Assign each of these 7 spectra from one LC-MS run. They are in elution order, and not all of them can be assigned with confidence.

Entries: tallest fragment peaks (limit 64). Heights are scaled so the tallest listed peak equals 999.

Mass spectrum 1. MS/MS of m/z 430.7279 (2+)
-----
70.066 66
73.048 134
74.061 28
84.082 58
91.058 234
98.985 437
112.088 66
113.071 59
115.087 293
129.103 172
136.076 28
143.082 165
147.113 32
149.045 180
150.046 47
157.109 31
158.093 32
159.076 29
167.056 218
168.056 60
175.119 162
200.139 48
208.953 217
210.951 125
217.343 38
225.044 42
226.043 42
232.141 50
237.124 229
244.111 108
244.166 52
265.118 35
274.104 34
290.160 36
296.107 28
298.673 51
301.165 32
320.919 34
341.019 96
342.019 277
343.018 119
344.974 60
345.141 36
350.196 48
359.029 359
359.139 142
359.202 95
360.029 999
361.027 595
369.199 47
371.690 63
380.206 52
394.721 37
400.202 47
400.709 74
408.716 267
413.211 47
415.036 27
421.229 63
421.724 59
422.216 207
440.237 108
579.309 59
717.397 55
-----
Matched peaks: 175.119 -> y1 +R, 232.141 -> y2 +G, 369.199 -> y3 +H, 440.237 -> y4 +A, 298.673 -> y5++ +R, 380.206 -> y6++ +Y, 265.118 -> b2 +TY, 157.109 -> y1-H2O, 158.093 -> y1-NH3, 579.309 -> y5-NH3, 290.160 -> y5-NH3++, 371.690 -> y6-NH3++, 74.061 -> a1, 237.124 -> a2, 421.724 -> p-H2O++, 422.216 -> p-NH3++, 112.088 -> R-NH3 immonium, 136.076 -> Y immonium
Call: TYRAHGR (99%)

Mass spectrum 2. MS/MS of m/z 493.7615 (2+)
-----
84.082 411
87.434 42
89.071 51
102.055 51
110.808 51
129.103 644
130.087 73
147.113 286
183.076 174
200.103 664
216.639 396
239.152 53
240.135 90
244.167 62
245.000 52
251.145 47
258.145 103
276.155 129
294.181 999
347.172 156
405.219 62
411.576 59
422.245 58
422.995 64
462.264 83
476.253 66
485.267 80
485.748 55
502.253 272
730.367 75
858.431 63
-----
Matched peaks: 147.113 -> y1 +K, 276.155 -> y2 +E, 502.253 -> y4 +PE, 730.367 -> y6 +EV, 858.431 -> y7 +Q, 485.267 -> b4, 129.103 -> y1-H2O, 130.087 -> y1-NH3, 258.145 -> y2-H2O, 239.152 -> b2-H2O, 240.135 -> b2-NH3, 84.082 -> K-NH3 immonium, 102.055 -> E immonium
Call: KQEVPEEK (99%)
Species: Mus musculus

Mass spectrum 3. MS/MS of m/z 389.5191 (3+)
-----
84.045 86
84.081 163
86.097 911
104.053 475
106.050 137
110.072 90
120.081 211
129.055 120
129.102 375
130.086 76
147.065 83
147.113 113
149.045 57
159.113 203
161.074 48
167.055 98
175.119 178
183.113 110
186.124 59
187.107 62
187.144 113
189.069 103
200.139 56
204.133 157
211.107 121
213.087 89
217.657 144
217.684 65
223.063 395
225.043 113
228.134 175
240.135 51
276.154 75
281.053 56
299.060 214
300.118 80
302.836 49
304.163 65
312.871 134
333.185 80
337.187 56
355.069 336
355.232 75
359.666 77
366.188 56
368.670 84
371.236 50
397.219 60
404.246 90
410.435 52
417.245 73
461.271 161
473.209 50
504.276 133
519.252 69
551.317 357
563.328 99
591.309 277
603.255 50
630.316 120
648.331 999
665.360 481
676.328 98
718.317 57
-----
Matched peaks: 106.050 -> y1 +S, 187.107 -> b2 +SV, 368.670 -> b7++, 300.118 -> y3-H2O, 718.317 -> b7-H2O, 359.666 -> b7-H2O++, 159.113 -> a2, 86.097 -> L/I immonium, 110.072 -> H immonium
Call: SVTHSHSLPDS (90%)
Species: Mus musculus
Probably mixed in: MGSSLER [z=2] - 175.119 -> y1, 189.069 -> b2, 304.163 -> y2, 417.245 -> y3, 504.276 -> y4, 591.309 -> y5, 648.331 -> y6

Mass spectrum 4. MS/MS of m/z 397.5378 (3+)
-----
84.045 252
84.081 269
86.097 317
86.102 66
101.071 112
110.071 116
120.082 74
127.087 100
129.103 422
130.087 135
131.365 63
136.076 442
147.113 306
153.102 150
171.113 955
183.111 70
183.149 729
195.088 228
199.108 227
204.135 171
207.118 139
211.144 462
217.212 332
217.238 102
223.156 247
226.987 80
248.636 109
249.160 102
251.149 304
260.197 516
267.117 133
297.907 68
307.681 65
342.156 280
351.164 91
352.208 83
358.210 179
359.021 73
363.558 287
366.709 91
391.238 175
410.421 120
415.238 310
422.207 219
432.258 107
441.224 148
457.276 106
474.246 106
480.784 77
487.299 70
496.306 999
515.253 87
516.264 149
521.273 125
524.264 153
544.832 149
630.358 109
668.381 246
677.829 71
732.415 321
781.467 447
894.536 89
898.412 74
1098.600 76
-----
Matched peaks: 147.113 -> y1 +K, 204.135 -> y2 +G, 422.207 -> y4 +AM[+15.9949], 521.273 -> y5 +V, 195.088 -> b2 +GH, 342.156 -> b3 +F, 441.224 -> b4 +V, 129.103 -> y1-H2O, 130.087 -> y1-NH3, 358.210 -> y4-CH4SO, 457.276 -> y5-CH4SO, 524.264 -> b5-H2O, 84.045 -> Q-NH3 immonium, 84.081 -> K-NH3 immonium, 101.071 -> Q immonium, 110.071 -> H immonium, 120.082 -> F immonium
Call: GHFVTQVAM[+15.9949]GK (99%)
Species: Mus musculus

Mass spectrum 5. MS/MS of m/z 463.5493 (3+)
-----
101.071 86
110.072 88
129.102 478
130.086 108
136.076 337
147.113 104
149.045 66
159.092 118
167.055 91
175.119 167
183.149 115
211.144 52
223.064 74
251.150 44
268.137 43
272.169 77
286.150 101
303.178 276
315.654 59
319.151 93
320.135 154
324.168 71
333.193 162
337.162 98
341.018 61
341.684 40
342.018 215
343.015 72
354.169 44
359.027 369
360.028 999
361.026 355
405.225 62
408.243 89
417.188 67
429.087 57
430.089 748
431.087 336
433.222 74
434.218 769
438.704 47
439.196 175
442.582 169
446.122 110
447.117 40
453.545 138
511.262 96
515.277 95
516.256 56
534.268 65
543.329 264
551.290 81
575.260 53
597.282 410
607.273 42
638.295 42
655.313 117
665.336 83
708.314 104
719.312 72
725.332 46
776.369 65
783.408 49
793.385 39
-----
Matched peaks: 175.119 -> y1 +R, 303.178 -> y2 +Q, 320.135 -> b3 +[-17.0265]-QAH, 433.222 -> b4 +L, 534.268 -> b5 +T, 776.369 -> b7 +NQ, 286.150 -> y2-NH3, 516.256 -> b5-H2O, 315.654 -> b6-H2O++, 405.225 -> a4, 101.071 -> Q immonium, 110.072 -> H immonium, 136.076 -> Y immonium
Call: [-17.0265]-QAHLTNQYM[+15.9949]QR (90%)
Species: Mus musculus

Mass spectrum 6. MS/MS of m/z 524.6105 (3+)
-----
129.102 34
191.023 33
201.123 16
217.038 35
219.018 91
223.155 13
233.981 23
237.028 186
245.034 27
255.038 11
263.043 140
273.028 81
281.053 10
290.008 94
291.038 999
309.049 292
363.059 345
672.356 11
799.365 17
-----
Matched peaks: 672.356 -> y11++, 129.102 -> y1-H2O, 201.123 -> a2
Call: EVEQIHREVAFSK (60%); or none of these (40%)

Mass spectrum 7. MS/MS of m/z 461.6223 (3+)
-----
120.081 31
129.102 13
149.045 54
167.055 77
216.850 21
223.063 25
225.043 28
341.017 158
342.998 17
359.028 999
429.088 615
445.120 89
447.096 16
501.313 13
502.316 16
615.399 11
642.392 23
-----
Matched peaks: 642.392 -> y12++, 129.102 -> y1-H2O
Call: VPYRVVGLVVGPK (60%); or none of these (40%)

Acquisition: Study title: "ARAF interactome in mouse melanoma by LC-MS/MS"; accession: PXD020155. The origin of the sample is Mus musculus. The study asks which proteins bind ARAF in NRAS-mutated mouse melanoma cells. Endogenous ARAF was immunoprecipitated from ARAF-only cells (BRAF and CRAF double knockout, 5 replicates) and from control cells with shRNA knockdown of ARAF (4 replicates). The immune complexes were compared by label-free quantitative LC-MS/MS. Digestion of the proteins employed trypsin. Mass spectrometer: Q Exactive HF-X. Fragmentation method: HCD.